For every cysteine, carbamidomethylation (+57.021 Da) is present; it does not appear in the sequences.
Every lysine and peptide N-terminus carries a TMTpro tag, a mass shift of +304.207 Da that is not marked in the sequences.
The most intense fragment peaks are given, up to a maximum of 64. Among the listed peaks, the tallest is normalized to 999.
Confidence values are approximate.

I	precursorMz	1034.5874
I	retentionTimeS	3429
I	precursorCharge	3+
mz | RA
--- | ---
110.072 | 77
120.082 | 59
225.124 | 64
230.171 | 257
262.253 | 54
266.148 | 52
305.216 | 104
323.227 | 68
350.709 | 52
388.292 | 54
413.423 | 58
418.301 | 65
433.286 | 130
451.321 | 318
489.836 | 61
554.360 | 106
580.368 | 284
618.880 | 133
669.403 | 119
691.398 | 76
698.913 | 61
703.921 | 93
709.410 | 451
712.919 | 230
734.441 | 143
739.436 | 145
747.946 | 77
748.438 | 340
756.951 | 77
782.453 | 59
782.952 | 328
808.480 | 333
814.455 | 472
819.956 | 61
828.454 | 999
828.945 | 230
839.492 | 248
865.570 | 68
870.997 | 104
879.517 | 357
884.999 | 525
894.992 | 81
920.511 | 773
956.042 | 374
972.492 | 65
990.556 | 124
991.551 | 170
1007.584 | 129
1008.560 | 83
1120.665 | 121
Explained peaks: 451.321 -> y1 +K | 580.368 -> y2 +E | 709.410 -> y3 +E | 808.480 -> y4 +V | 879.517 -> y5 +A | 1007.584 -> y6 +Q | 1120.665 -> y7 +L | 865.570 -> b2 +QK | 433.286 -> b2 2+ | 489.836 -> b3 2+ +L | 554.360 -> b4 2+ +E | 618.880 -> b5 2+ +E | 669.403 -> b6 2+ +T | 712.919 -> b7 2+ +S | 748.438 -> b8 2+ +A | 828.454 -> b9 2+ +C | 884.999 -> b10 2+ +L | 920.511 -> b11 2+ +A | 956.042 -> b12 2+ +A | 991.551 -> b13 2+ +A | 691.398 -> y3-H2O | 990.556 -> y6-NH3 | 703.921 -> b7-H2O 2+ | 739.436 -> b8-H2O 2+ | 819.956 -> b9-NH3 2+ | 305.216 -> intact tag
Leading candidate: QKLEETSACLAAALQAVEEK (confidence 0.99)
Molecular formula: C116[13C]21H232N28[15N]6O43S; Matched intensity: 70%; Backbone bonds with an ion: 18 of 19; Taxon: Mus musculus; Stretches of unproven order: Q1-K2

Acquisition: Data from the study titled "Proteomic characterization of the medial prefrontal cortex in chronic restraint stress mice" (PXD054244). Sample from Mus musculus. Protease for the digest: trypsin. Instrument used: Orbitrap Fusion Lumos.